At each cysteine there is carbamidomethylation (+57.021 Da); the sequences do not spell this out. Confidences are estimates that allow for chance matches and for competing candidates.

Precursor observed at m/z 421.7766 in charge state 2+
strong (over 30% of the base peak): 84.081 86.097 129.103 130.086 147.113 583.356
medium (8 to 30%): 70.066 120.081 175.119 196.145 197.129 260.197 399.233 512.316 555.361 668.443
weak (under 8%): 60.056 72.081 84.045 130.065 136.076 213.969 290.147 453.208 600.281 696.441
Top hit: RIELALK
Certainty: 95%
Mods: none
Formula: C38H71N11O10
Mass error: +0.1 ppm
Share of listed intensity explained: 81%
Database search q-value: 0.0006
Observed mass: 841.539 Da
Residues the ladder does not order: R1-E3
Peak identities: 86.097: immonium L/I; 130.086: y1-NH3; 84.081: immonium K-NH3; 147.113: y1; 129.103: y1-H2O; 583.356: b5; 668.443: a6; 512.316: b4; 555.361: a5; 399.233: b3; 260.197: y2; 84.045: immonium E-H2O; 696.441: b6

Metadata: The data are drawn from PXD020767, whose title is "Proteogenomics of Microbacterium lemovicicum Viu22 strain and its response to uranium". Sample source (organism): Microbacterium sp. LEw-1055. Experimental condition: strain: Viu22. Digestion of the proteins employed trypsin. Recorded on Q Exactive HF.